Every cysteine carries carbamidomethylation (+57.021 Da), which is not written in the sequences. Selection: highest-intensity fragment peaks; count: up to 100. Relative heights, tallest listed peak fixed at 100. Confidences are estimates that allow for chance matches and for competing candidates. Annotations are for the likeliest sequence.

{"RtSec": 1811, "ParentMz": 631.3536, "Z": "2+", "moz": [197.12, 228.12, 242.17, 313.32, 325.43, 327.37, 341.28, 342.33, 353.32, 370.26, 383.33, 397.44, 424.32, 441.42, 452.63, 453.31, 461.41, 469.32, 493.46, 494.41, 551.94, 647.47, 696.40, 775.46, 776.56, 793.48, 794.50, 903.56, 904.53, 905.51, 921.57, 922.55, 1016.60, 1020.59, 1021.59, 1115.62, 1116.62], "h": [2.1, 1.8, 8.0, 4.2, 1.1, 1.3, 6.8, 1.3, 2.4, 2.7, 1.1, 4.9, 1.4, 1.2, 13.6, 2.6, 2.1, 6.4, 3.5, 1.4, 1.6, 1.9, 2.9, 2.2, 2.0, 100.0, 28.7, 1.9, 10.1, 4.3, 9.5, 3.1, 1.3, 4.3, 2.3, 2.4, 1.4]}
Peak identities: b3 at 242.17, a4 at 313.32, b4 at 341.28, y3 at 383.33, y7^2+ at 397.44, y8^2+ at 461.41, b5 at 469.32, y4-H2O at 493.46, y4-H2O isotope at 494.41, y6 at 696.40, y7-H2O at 775.46, y7 at 793.48, y7 isotope at 794.50, y8-NH3 at 904.53, y8-NH3 isotope at 905.51, y8 at 921.57, y8 isotope at 922.55, b10 at 1016.60, y9 at 1020.59, y9 isotope at 1021.59, b11 at 1115.62, b11 isotope at 1116.62
Interpretation: AAVVQPGQQHVK
Confidence: 0.99
Mods: none
Calculated monoisotopic mass: 1260.6939 Da
Bonds covered: 7 of 11
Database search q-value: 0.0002
Source protein: L-glutamate gamma-semialdehyde dehydrogenase (B9G79_12515, A0A1Z3NA48)
Location: 728-739
Organism: Bdellovibrio bacteriovorus
Precursor neutral mass: 1260.693 Da
Residues whose order the peaks leave open: A1-V3, G7-Q9

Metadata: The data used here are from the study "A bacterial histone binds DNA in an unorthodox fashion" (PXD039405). Recorded for this sample: organism: Bdellovibrio bacteriovorus; material: cells; extract: sucrose gradient top fraction (soluble cytosolic proteins); method: LTQ Orbitrap Velos, CID, 120 min stepped gradient. The digesting enzyme was trypsin. Precursor fragmentation: CID. Low-resolution MS/MS; allow 0.5 m/z on fragment masses.